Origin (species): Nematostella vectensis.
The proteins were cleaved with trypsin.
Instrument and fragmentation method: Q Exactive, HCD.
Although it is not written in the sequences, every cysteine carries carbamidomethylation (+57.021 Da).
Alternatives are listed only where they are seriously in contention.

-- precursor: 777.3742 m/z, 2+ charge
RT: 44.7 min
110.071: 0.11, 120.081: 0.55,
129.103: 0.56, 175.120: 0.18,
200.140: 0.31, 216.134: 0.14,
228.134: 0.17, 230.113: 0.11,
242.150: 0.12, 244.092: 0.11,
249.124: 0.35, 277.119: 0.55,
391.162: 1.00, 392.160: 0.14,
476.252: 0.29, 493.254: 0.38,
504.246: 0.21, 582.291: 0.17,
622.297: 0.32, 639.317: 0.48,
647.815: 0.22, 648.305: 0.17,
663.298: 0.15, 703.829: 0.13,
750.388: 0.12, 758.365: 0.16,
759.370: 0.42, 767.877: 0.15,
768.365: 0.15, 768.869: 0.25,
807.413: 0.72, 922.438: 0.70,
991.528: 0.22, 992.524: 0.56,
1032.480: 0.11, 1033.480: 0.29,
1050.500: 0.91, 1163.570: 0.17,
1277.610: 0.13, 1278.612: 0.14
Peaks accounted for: y(1) +R at 175.120, y(4) +GNF at 493.254, y(5) +E at 622.297, y(6) +K at 750.388, y(7) +G at 807.413, y(8) +D at 922.438, y(9) +Q at 1050.500, y(10) +I at 1163.570, y(10)++ at 582.291, y(11) +N at 1277.610, y(11)++ at 639.317, y(12)++ +E at 703.829, b(2) +FE at 277.119, b(3) +N at 391.162, b(4) +I at 504.246, y(9)-H2O at 1032.480, y(9)-NH3 at 1033.480, a(2) at 249.124, a(4) at 476.252, prec-H2O++ at 768.365, prec-NH3++ at 768.869, internal-NI-CO at 200.140, internal-NI at 228.134, internal-IQ at 242.150, internal-EN at 244.092, imm. F at 120.081, y(11) isotope at 1278.612
Top hit: FENIQDGKEGNFR [99%]
Formula: C67H100N20O23 | Calculated mass: 1552.7270 Da | Matched intensity: 74% | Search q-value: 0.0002 | Observed mass: 1552.734 Da | Order not fixed by the main ion series: G10-F12